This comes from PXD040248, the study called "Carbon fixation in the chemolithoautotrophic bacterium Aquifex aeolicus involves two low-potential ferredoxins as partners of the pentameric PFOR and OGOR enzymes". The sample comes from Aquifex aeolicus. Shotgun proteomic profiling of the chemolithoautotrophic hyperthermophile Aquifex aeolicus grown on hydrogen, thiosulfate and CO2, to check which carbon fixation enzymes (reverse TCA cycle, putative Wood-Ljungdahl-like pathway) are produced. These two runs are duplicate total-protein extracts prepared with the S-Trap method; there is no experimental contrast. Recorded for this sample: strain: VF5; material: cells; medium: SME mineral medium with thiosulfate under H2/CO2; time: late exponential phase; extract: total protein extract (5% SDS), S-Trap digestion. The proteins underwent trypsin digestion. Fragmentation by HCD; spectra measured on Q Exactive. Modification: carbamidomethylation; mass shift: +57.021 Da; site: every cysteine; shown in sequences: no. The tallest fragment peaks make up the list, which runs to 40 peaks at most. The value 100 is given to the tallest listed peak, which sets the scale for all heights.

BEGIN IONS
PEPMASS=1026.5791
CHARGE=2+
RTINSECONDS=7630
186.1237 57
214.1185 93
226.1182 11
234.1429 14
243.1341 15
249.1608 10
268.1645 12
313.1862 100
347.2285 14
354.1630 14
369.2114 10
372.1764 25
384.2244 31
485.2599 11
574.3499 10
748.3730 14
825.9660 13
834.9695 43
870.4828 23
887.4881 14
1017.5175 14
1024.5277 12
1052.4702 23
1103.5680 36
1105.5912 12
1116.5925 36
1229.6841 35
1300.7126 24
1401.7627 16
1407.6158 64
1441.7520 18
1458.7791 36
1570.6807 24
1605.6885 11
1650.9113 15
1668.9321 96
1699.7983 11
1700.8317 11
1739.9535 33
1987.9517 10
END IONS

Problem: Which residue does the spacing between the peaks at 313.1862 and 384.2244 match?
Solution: That is a gap of 71.0382, so it matches alanine (A) (residue mass 71.0371).

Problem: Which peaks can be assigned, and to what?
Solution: 186.1237 = a2 | 214.1185 = b2 | 234.1429 = y2 | 268.1645 = internal VAP | 313.1862 = b3 | 347.2285 = y3 | 369.2114 = internal PLGT | 384.2244 = b4 | 574.3499 = y5 | 825.9660 = y16-H2O++ | 834.9695 = y16++ | 870.4828 = y17++ | 887.4881 = y8 | 1116.5925 = y10 | 1229.6841 = y11 | 1300.7126 = y12 | 1401.7627 = y13 | 1441.7520 = y14-NH3 | 1458.7791 = y14 | 1650.9113 = y16-H2O | 1668.9321 = y16 | 1739.9535 = y17

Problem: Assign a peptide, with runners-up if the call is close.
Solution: {"NVVAPLGTALTQNQANLLSK": "99%"}

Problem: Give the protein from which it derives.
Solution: DNA primase (dnaG, O67465), residues 264 to 283.

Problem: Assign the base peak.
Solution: At m/z 313.1862: b3, corresponding to the first 3 residues (NVV), charge 1+.

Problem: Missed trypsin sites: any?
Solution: Missed sites: 0.